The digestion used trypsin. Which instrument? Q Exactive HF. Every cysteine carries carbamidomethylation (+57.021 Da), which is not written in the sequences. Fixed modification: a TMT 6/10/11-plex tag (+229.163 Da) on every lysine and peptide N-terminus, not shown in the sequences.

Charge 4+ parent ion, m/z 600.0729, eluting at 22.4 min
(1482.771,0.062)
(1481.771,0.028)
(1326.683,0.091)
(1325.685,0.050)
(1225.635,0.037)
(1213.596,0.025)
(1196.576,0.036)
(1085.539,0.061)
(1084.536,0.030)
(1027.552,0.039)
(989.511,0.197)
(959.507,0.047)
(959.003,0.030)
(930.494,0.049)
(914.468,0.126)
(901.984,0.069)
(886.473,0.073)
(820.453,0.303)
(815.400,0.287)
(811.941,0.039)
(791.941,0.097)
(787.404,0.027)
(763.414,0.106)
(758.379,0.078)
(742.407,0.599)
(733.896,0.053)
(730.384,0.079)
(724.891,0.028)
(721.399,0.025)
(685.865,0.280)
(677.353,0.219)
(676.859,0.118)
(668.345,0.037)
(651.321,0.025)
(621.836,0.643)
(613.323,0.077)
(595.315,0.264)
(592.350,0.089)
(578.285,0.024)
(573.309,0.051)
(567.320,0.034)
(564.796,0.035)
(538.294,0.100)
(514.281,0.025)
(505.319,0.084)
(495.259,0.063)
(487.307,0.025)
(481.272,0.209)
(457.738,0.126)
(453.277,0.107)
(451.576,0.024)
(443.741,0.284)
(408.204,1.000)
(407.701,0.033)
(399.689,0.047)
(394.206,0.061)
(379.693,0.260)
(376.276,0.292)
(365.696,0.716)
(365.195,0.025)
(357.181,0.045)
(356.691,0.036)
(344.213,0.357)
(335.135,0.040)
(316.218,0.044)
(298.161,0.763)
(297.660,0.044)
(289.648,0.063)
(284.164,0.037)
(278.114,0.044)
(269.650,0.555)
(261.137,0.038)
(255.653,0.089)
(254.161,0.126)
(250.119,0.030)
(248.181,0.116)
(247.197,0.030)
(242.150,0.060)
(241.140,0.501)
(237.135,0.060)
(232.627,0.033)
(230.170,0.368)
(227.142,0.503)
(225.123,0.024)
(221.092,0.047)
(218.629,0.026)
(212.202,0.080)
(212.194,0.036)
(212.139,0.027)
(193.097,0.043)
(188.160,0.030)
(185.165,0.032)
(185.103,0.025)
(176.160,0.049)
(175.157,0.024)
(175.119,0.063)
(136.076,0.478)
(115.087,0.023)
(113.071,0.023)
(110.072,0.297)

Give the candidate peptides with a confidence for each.
NHGGYGVIQPRPEGNSEK
ID confidence: 99%
Runners-up: none close

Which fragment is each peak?
| m/z | ion |
|---|---|
| 408.204 | b6++ |
| 298.161 | b4++ |
| 621.836 | y9++ |
| 742.407 | y11++ |
| 269.650 | b3++ |
| 241.140 | b2++ |
| 136.076 | imm. Y |
| 230.170 | tag ion |
| 344.213 | b1 |
| 820.453 | y13++ |
| 110.072 | imm. H |
| 376.276 | y1 |
| 815.400 | b6 |
| 685.865 | y10++ |
| 595.315 | b4 |
| 379.693 | b5++ |
| 677.353 | y10-NH3++ |
| 481.272 | b2 |
| 989.511 | y7 |
| 457.738 | b7++ |
| 914.468 | b7 |
| 254.161 | int PR |
| 676.859 | y10-H2O++ |
| 453.277 | a2 |
| 763.414 | y5 |
| 538.294 | b3 |
| 791.941 | y12++ |
| 592.350 | y3 |
| 505.319 | y2 |
| 730.384 | a5 |
| 758.379 | b5 |
| 613.323 | y9-NH3++ |
| 886.473 | a7 |
| 901.984 | y14++ |
| 289.648 | b4-NH3++ |
| 495.259 | y7++ |
| 242.150 | int IQ |
| 733.896 | y11-NH3++ |
| 573.309 | y8++ |
| 930.494 | y15++ |
| 399.689 | b6-NH3++ |
| 221.092 | int GY |
| 959.507 | y16++ 13C |
| 278.114 | int GGY |
| 316.218 | a1 |
| 193.097 | int GY-CO |
| 335.135 | int GGYG |
| 811.941 | y13-NH3++ |
| 1027.552 | b8 |
| 261.137 | b3-NH3++ |
| 1225.635 | y9-NH3 |
| 564.796 | y8-NH3++ |
| 567.320 | a4 |
| 232.627 | b2-NH3++ |
| 959.003 | y16++ |
| 787.404 | a6 |
| 487.307 | y2-H2O |
| 514.281 | b8++ |
| 651.321 | int PRPEGN |
| 578.285 | b4-NH3 |